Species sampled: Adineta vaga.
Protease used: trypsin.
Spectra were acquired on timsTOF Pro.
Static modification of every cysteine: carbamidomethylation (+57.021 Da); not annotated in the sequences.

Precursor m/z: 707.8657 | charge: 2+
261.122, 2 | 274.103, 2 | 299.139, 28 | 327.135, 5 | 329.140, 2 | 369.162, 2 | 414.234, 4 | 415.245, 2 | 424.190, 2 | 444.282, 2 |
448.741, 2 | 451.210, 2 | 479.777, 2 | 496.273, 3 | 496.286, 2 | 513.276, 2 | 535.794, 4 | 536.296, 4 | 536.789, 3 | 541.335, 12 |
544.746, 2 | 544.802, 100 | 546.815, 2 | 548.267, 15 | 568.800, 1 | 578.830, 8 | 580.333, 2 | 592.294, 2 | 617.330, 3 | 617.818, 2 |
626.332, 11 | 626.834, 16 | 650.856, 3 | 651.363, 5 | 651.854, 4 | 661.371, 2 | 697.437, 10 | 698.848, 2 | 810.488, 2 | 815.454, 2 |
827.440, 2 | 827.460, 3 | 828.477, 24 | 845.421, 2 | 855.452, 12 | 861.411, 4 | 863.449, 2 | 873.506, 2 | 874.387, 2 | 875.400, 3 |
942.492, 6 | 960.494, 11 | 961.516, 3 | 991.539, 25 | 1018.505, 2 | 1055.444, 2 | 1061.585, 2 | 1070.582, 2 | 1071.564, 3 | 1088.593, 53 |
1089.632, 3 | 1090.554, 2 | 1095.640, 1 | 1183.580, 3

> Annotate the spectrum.
y4 (444.282); y5 +P (541.335); y6 +R (697.437); y7 +M (828.477); y8 +Y (991.539); y8++ (496.273); y9 +P (1088.593); y9++ (544.802); y10++ +Y (626.332); b2 +YY (327.135); b3 +P (424.190); b6 +YMR (874.387); y9-H2O (1070.582); y9-NH3 (1071.564); y9-H2O++ (535.794); y10-H2O++ (617.330); y10-NH3++ (617.818); a2 (299.139); internal YP (261.122); internal YMR (451.210); internal PYMR (548.267); y9-H2O++ isotope (536.296); y10++ isotope (626.834)

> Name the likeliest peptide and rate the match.
1. YYPYMRPPLSK: high, 99%

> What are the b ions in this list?
b2, b3 and b6.